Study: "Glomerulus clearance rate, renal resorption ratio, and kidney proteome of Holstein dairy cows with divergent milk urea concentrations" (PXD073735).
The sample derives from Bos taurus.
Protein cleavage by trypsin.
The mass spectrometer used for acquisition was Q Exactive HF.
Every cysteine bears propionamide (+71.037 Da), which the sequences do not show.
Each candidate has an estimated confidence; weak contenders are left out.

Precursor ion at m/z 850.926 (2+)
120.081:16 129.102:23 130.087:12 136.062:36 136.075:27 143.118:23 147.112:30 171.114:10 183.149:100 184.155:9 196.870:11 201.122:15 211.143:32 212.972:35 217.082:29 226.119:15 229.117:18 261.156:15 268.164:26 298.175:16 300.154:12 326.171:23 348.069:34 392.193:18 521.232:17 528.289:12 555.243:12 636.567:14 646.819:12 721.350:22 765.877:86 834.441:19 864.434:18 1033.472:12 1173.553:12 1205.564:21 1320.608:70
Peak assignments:
  129.102 y1-H2O
  130.087 y1-NH3
  143.118 a2
  147.112 y1
  171.114 b2
  183.149 internal LP-CO
  201.122 internal LS
  211.143 internal LP
  229.117 internal ID
  261.156 y2
  268.164 b3
  326.171 internal PID
  392.193 y3
  521.232 y4
  721.350 y6
  765.877 y13 2+
  834.441 y7
  1205.564 y10
  1320.608 y11
Candidates, best first:
* GLPIDENQLSLEMNK (prob. 99%)
Mods: none
Elemental formula: C72H121N19O26S
Calculated monoisotopic mass: 1699.8451 Da
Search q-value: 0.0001
Organism: Bos taurus